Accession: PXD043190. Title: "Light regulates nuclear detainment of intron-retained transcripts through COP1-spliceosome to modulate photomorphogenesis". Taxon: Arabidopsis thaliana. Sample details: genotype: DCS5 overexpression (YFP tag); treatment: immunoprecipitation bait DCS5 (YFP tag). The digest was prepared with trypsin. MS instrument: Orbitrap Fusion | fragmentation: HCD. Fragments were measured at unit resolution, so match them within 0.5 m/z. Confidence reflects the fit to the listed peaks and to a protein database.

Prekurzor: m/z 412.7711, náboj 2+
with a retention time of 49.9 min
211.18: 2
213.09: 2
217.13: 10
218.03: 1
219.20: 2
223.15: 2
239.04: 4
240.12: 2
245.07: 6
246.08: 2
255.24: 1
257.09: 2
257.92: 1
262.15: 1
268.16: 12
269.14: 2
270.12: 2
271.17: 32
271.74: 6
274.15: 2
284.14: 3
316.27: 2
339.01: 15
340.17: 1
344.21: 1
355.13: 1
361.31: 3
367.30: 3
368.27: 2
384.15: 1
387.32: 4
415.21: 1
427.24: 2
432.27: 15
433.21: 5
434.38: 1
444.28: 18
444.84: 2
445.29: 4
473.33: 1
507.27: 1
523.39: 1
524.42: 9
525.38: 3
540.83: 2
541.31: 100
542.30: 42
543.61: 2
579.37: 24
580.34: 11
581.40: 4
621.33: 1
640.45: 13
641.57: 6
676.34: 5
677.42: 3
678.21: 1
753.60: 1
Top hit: ALVPGLVR
Match confidence: 0.99
Calculated monoisotopic mass: 823.5280 Da
Precursor error: -0.4 ppm
Intensity explained: 55%
Cleavages seen: 5 of 7
Precursor neutral mass: 823.528 Da
Peptide ends: one end was not made by the enzyme
Residues whose order the peaks leave open: A1-L2, V7-R8
Ions assigned: y2-NH3+ at 257.09, y5++ at 271.17, y2+ at 274.15, b3+ at 284.14, y3+ at 387.32, y4-NH3+ at 427.24, y4+ at 444.28, y5+ at 541.31, y5+ 13C at 542.30, y6+ at 640.45, y6+ 13C at 641.57